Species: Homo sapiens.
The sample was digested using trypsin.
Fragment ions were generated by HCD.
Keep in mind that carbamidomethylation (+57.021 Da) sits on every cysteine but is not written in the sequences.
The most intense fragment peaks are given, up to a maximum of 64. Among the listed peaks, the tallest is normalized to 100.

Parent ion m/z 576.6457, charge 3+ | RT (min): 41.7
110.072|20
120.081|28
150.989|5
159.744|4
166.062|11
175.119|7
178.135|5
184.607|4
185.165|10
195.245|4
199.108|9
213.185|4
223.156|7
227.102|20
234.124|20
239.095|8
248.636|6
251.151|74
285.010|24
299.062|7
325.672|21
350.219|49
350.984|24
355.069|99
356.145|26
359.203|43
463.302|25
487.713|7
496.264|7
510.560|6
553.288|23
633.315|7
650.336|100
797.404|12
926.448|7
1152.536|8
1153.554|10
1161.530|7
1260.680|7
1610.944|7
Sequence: LHVLLPEEFPGHPSR
Estimated confidence: 0.99
Chemical formula: C80H122N22O21; Calculated mass: 1726.9155 Da; Precursor mass error: -0.1 ppm; Intensity explained: 65%; Bonds covered: 11 of 14; From protein: E3 ubiquitin-protein ligase DZIP3 (DZIP3, Q86Y13); Position in protein: 1189-1203; Protein's organism: Homo sapiens
Peaks accounted for: {"imm. H": 110.072, "imm. F": 120.081, "y1": 175.119, "int. PE-CO": 199.108, "a2": 223.156, "int. PE": 227.102, "y4²⁺": 248.636, "b2": 251.151, "y6²⁺": 325.672, "b3": 350.219, "int. PEE": 356.145, "y3": 359.203, "b4": 463.302, "y4": 496.264, "y5": 553.288, "y11²⁺": 633.315, "y6": 650.336, "y7": 797.404, "y8": 926.448, "y10": 1152.536}